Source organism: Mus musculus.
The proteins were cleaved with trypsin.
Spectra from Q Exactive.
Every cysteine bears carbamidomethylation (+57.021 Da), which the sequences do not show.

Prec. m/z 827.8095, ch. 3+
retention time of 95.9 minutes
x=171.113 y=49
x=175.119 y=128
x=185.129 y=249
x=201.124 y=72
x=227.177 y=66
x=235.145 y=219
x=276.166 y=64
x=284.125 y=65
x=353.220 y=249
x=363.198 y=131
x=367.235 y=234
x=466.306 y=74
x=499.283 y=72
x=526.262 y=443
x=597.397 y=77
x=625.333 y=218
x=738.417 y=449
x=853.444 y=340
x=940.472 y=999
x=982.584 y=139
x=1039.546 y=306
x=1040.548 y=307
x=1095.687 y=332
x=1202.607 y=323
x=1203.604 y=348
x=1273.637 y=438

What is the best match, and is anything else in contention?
{"LAVSILTGINLLAYVSDLVYSTR": "99%"}

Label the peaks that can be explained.
y(1) 175.119
y(2) 276.166
y(3) 363.198
y(4) 526.262
y(5) 625.333
y(6) 738.417
y(7) 853.444
y(8) 940.472
y(9) 1039.546
y(10) 1202.607
y(11) 1273.637
b(2) 185.129
b(6) 597.397
b(10) 982.584
b(11) 1095.687
b(4)-18 353.220
b(5)-18 466.306
internal AV 171.113
internal SI 201.124
internal IL 227.177
y(9)+i 1040.548
y(10)+i 1203.604

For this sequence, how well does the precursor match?
Expected m/z 827.8036; deviation +7.1 ppm.

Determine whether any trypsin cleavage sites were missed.
No.